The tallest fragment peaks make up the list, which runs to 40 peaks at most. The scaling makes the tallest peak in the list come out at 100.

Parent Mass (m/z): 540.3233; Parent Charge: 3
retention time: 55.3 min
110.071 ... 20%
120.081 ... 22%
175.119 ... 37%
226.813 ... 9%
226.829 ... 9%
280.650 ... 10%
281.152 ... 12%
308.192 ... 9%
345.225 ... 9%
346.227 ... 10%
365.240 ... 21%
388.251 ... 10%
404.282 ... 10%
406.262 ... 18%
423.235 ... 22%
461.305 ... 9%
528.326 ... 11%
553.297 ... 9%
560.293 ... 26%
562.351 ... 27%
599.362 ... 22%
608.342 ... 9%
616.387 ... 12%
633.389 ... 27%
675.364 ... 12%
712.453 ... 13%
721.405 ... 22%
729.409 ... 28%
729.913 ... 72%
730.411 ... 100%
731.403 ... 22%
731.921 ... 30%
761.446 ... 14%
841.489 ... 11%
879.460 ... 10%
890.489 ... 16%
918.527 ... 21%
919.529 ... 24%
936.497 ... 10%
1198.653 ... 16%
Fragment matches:
175.119,y1 +R
616.387,y5
365.240,y6^2 +L
608.342,y11^2
404.282,b1 +[+304.2071]-V
461.305,b2 +G
562.351,b3 +T
633.389,b4 +A
761.446,b5 +Q
890.489,b6 +E
528.326,y4-NH3
599.362,y5-NH3
841.489,y7-NH3
1198.653,y11-NH3
Proposed peptides:
1) [+304.2071]-VGTAQELATLRR (prob. 0.99)
Elemental formula: C63[13C]7H124N20[15N]2O21
Error: -0.4 ppm
Matched intensity: 30%
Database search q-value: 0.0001
Observed mass: 1617.948 Da

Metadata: The digest was prepared with trypsin. MS instrument: Orbitrap Fusion Lumos.